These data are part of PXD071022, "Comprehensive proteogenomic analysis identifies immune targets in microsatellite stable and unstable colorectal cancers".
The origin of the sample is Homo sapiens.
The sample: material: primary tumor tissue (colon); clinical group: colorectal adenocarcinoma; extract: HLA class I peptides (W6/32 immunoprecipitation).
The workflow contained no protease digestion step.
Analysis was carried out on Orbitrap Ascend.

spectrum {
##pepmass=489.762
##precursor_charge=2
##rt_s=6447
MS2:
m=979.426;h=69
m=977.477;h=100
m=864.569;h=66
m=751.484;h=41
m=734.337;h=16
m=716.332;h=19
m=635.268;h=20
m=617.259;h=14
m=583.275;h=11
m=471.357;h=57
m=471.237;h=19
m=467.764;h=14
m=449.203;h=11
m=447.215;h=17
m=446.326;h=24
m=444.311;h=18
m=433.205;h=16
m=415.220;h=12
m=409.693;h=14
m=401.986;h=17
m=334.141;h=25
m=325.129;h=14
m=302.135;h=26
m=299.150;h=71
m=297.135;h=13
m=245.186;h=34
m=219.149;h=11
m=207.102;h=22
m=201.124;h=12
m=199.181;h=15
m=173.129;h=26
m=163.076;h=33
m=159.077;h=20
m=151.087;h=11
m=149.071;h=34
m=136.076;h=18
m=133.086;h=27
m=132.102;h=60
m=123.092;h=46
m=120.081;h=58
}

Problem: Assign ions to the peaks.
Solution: 120.081: imm. F, 132.102: y1, 159.077: a2, 245.186: y2, 302.135: VSD internal, 334.141: b3, 415.220: SDVL internal, 433.205: b4, 449.203: FVSD internal, 617.259: b6-H2O, 635.268: b6, 716.332: b7-H2O, 734.337: b7

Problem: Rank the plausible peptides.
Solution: GEFVSDVLL
Reliability: confident
Runners-up: none

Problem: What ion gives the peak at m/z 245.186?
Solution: The ion observed at m/z 245.186 is y2. It represents the last 2 residues (LL), charge 1+.